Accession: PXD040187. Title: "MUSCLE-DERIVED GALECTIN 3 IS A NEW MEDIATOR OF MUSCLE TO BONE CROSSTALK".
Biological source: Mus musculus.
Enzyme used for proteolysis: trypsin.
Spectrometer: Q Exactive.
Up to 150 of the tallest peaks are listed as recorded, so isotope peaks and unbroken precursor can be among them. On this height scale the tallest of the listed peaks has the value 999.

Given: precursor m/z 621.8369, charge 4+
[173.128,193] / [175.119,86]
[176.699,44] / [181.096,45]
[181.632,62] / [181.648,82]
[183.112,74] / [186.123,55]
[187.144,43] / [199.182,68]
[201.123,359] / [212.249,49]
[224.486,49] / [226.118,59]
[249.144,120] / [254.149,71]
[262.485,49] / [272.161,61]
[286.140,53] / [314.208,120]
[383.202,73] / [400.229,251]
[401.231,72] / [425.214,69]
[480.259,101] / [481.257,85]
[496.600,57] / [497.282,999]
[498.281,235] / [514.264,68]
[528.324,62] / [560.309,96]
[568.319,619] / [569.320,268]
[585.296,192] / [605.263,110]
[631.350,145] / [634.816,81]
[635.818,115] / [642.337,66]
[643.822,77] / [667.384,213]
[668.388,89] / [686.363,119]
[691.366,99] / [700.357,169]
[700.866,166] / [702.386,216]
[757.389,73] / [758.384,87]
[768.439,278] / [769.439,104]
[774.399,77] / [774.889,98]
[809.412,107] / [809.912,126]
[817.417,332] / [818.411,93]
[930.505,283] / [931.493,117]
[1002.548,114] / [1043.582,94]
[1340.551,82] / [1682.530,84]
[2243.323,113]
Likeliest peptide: GAGKEAAGKSSGPTSLFAVTVAPPGAR [0.90]
Calculated monoisotopic mass: 2483.3132 Da
Precursor mass error: +2.1 ppm
Intensity explained: 61%
Bonds covered: 11 of 26
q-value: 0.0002
Species: Mus musculus
Fragment annotation: 175.12 [y1+] | 400.23 [y4+] | 497.28 [y5+] | 249.14 [y5++] | 568.32 [y6+] | 667.38 [y7+] | 768.44 [y8+] | 514.26 [b6+] | 585.30 [b7+] | 643.82 [b15++] | 700.36 [b16++] | 809.41 [b18++] | 383.20 [y4-NH3+] | 480.26 [y5-NH3+] | 425.21 [b5-H2O+] | 634.82 [b15-H2O++] | 691.37 [b16-H2O++] | 173.13 [int. SL-CO] | 183.11 [int. SL-H2O] | 186.12 [int. GK] | 201.12 [int. SL] | 226.12 [int. PGA] | 254.15 [int. AVT-H2O] | 272.16 [int. AVT] | 286.14 [int. PTS] | 401.23 [y4+ isotope] | 498.28 [y5+ isotope] | 569.32 [y6+ isotope] | 668.39 [y7+ isotope] | 769.44 [y8+ isotope] | 809.91 [b18++ isotope]